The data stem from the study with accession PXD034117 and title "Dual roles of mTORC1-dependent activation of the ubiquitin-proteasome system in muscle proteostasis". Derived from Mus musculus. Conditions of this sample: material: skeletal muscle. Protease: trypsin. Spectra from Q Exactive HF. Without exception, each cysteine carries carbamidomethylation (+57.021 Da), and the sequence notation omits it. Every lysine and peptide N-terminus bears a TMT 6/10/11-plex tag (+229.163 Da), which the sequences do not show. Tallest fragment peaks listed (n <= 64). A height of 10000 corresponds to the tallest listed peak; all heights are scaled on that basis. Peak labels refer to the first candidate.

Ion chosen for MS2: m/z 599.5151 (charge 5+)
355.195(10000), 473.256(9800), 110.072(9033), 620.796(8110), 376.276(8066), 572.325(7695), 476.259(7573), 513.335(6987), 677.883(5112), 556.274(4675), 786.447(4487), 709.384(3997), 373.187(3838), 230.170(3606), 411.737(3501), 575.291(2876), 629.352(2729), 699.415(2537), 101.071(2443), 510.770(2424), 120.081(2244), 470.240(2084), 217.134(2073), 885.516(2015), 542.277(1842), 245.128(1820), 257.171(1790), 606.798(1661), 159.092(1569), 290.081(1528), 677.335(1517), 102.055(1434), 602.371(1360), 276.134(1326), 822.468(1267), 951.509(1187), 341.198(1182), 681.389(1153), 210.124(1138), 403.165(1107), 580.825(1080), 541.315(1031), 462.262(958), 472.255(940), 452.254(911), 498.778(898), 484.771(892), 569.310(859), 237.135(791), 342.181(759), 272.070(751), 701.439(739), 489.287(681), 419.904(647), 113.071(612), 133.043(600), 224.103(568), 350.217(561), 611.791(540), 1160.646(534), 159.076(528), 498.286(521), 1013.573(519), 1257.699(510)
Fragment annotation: 376.276 y1 +K | 513.335 y2 +H | 257.171 y2(2+) | 699.415 y3 +W | 786.447 y4 +S | 885.516 y5 +V | 1013.573 y6 +Q | 1160.646 y7 +F | 580.825 y7(2+) | 1257.699 y8 +P | 629.352 y8(2+) | 419.904 y8(3+) | 677.883 y9(2+) +P | 452.254 y9(3+) | 542.277 y21(5+) | 473.256 b3 +GAD | 572.325 b4 +V | 709.384 b5 +H | 355.195 b5(2+) | 822.468 b6 +L | 411.737 b6(2+) | 951.509 b7 +E | 476.259 b7(2+) | 556.274 b8(2+) +C | 620.796 b9(2+) +E | 677.335 b10(2+) +L | 498.286 y6-H2O(2+) | 498.778 y6-NH3(2+) | 611.791 b9-H2O(2+) | 681.389 a5 | 159.076 GT internal | 217.134 PF-CO internal | 237.135 VH internal | 245.128 PF internal | 272.070 EC-H2O internal | 276.134 FQ internal | 290.081 EC internal | 342.181 PPF internal | 350.217 VHL internal | 373.187 PFQ internal | 403.165 LEC internal | 470.240 PPFQ internal | 472.255 PFQV internal | 569.310 PPFQV internal | 101.071 imm Q | 102.055 imm E | 110.072 imm H | 120.081 imm F | 133.043 imm C(cam) | 159.092 imm W | 230.170 cleaved tag
Best hit: GADVHLECELQGTPPFQVSWHK
Estimated probability: 99%
Mods: only the fixed ones; Calculated mass: 2992.5271 Da; Precursor error: +4.0 ppm; Matched intensity: 90%; Bonds covered: 18 of 21; Protein: Titin (Ttn, A2ASS6); Position in protein: 8301-8322; Protein's organism: Mus musculus; Precursor neutral mass: 2992.539 Da; Residues whose order the peaks leave open: A2-D3, Q11-T13